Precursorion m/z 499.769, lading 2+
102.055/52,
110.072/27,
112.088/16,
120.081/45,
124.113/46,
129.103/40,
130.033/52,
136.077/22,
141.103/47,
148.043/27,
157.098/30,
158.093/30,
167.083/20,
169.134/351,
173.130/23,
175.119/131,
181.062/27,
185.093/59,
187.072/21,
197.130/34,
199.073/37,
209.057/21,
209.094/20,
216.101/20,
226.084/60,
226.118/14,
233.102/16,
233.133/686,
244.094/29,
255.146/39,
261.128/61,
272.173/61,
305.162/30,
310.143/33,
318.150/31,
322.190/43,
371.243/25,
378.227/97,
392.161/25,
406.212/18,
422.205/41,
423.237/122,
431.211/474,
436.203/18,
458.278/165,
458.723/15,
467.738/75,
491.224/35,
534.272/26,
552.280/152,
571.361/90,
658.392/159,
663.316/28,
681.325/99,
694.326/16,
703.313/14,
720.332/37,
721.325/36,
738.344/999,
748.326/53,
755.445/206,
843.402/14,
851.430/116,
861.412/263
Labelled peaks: 175.12 is y1 | 272.17 is y2 | 371.24 is y3 | 458.28 is y4 | 571.36 is y5 | 658.39 is y6 | 755.45 is y7 | 378.23 is y7 2+ | 244.09 is b2 | 158.09 is y1-NH3 | 255.15 is y2-NH3 | 226.08 is b2-H2O | 102.06 is a1 | 216.10 is a2 | 112.09 is imm R-NH3
Likeliest peptide: ENPSISVPR (prob. 0.99)
Mods: none
Formula: C42H71N13O15
Share of listed intensity explained: 21%
Protein's organism: Saccharomyces cerevisiae

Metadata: Species of origin: Saccharomyces cerevisiae. Sample conditions: material: mitochondria; genotype: fmp40 deletion; method: Orbitrap Exploris 480, DDA positive mode. Cleaved with trypsin. MS2 fragmentation method: HCD.